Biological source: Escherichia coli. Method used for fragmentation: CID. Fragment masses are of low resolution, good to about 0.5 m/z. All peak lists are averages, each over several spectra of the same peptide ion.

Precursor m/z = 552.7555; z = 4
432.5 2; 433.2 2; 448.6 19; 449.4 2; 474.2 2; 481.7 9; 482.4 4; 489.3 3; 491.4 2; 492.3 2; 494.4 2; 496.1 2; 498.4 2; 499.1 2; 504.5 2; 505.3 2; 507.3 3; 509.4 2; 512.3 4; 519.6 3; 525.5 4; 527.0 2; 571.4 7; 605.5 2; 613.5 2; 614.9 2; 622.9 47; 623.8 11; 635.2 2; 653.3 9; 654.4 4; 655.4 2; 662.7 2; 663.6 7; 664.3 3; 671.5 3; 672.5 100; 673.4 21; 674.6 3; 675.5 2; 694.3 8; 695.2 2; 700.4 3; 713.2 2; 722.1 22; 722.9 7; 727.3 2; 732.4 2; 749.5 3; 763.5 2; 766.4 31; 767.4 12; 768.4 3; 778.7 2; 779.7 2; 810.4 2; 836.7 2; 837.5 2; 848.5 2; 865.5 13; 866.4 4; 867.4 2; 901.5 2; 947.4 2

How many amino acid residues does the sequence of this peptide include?
Residues: 18.

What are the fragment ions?
y9(2+) = 571.4 | y10(2+) +C = 622.9 | y11(2+) +V = 672.5 | y11(3+) = 448.6 | y12(2+) +V = 722.1 | y12(3+) = 481.7 | y13(2+) +L = 778.7 | y15(2+) +MD = 901.5 | y17(3+) +YD = 694.3 | b5 = 653.3 | b6 +L = 766.4 | b7 +V = 865.5 | b5 isotope = 654.4 | b6 isotope = 767.4 | b7 isotope = 866.4

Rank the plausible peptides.
KYDMDLVVCGHHQDFWSK
Estimated probability: 99%

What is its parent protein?
Universal stress protein A (uspA, P0AED0), residues 101 to 118.